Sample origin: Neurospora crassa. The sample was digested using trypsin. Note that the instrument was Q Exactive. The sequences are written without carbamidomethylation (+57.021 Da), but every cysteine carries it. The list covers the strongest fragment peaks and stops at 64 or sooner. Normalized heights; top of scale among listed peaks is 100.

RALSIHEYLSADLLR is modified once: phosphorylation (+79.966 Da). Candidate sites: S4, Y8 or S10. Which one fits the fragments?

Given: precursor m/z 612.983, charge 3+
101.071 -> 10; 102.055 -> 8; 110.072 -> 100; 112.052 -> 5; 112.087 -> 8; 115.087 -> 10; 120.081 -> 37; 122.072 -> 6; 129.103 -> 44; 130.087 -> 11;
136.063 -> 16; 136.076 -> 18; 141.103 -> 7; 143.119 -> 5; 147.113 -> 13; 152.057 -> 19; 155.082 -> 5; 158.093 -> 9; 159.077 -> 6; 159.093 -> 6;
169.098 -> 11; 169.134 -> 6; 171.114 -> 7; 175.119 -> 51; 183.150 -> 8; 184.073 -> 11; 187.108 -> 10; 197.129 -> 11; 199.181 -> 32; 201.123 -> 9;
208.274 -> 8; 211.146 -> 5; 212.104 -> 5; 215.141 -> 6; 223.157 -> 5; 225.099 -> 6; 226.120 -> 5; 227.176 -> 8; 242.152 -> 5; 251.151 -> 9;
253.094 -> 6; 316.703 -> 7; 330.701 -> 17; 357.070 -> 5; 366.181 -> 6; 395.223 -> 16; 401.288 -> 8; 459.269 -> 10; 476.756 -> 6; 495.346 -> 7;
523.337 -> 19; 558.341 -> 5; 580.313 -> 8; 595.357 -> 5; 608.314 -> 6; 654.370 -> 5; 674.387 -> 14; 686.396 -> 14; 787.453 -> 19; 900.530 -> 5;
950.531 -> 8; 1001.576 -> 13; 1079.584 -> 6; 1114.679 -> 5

A modification at S4 accounts for y8 at 950.531 and y9 at 1079.584, whereas one at Y8 does not. Placement on S4 fits y6 at 674.387, y8 at 950.531 and y9 at 1079.584; placement on S10 does not. site: S4 | peptide: RALS(ph)IHEYLSADLLR.

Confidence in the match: near certain, 99%
Marked peaks:
175.119	y1 +R
401.288	y3 +LL
674.387	y6 +SAD
950.531	y8 +YL
1079.584	y9 +E
158.093	y1-NH3
523.337	b5-H3PO4
330.701	b6-H3PO4²⁺
395.223	b7-H3PO4²⁺
476.756	b8-H3PO4²⁺
102.055	immonium E
110.072	immonium H
112.087	immonium R-NH3
136.076	immonium Y